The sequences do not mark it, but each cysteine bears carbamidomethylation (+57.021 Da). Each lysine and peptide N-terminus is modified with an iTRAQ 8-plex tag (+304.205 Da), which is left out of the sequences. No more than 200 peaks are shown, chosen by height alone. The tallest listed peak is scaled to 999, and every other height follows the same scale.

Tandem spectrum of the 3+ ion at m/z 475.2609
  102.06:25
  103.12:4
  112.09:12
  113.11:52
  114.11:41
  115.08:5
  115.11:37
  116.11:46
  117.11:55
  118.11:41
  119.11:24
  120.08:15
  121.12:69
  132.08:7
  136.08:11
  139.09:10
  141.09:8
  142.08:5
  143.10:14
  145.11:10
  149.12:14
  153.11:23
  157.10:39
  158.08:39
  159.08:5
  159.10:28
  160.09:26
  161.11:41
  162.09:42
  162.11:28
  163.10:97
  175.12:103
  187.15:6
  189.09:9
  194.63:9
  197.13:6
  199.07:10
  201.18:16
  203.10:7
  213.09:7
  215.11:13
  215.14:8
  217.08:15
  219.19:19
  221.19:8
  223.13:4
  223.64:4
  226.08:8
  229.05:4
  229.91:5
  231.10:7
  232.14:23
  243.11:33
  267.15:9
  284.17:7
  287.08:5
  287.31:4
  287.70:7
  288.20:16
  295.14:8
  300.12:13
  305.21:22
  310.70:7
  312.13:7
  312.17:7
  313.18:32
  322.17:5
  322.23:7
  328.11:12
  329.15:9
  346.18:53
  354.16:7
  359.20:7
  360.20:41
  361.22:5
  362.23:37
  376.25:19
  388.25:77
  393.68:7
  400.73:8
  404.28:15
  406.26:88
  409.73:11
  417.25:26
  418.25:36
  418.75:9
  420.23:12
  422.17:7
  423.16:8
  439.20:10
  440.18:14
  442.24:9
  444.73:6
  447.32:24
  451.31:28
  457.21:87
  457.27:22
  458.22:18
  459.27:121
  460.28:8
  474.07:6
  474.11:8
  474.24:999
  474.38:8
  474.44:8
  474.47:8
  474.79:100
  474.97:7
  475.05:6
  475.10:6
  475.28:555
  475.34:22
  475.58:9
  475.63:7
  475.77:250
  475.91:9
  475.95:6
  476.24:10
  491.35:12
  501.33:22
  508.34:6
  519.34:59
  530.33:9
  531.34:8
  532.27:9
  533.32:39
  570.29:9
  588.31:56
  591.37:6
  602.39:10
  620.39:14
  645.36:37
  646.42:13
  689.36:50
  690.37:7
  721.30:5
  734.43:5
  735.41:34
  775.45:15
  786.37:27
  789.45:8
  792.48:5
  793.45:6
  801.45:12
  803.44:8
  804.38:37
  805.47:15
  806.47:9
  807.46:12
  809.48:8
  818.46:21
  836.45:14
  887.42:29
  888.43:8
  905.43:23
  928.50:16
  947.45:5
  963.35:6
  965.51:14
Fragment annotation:
102.06,Imm-E
112.09,Imm-R-NH3
113.11,tag reporter
114.11,tag reporter
115.11,tag reporter
116.11,tag reporter
117.11,tag reporter
118.11,tag reporter
119.11,tag reporter
121.12,tag reporter
175.12,y1
215.11,y2-NH3
232.14,y2
329.15,y3-NH3
346.18,y3
393.68,y7-H2O++
406.26,b1
442.24,y4-NH3
459.27,y4
491.35,a2
501.33,b2-H2O
519.34,b2
570.29,y5-H2O
588.31,y5
602.39,b3-H2O
620.39,b3
689.36,y6
690.37,y6 M+1
735.41,b4
786.37,y7-H2O
804.38,y7
818.46,b5-H2O
836.45,b5
887.42,y8-H2O
888.43,y8-H2O M+1
905.43,y8
965.51,b6
Possible sequences: {"TLTDTELNGR": "99%"}
PTMs: only the fixed ones
Elemental formula: C52[13C]7H102N17[15N]O22
Error: -0.9 ppm
Bonds covered: 9 of 9
From protein: RRM domain-containing protein (PTTT1_LOCUS39822, A0A8J9TJ07)
Protein positions: 61-70
Taxon: Phaeodactylum tricornutum
Observed mass: 1422.761 Da
Residues whose order the peaks leave open: none

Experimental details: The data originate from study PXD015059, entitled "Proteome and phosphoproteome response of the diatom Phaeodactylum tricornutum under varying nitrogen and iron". The origin of the sample is Phaeodactylum tricornutum. Sample details: material: cells. Protease used: trypsin. MS used: LTQ Orbitrap Velos.